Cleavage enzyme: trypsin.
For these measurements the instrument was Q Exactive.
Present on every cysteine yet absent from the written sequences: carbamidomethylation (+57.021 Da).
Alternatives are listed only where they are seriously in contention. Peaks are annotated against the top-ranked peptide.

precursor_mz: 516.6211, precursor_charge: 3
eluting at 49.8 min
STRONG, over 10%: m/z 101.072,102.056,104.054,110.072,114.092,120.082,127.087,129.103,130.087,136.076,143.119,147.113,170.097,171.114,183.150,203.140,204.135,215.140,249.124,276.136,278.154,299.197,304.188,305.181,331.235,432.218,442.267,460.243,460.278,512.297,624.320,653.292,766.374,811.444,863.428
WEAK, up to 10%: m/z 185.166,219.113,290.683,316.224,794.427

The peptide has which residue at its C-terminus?
K = lysine.

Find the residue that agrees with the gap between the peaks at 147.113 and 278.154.
Delta = 131.041; match: methionine (M) (residue mass 131.040).

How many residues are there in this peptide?
The peptide has 13 residues.

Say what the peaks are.
147.113 y1 +K
278.154 y2 +M
624.320 y5 +AFQ
794.427 y7 +GL
512.297 b4
811.444 b7 +LEG
129.103 y1-18
130.087 y1-17
304.188 b5-18^2
101.072 immonium Q
102.056 immonium E
104.054 immonium M
120.082 immonium F

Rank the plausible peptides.
LNRQLEGLAFQMK [confident, 99%]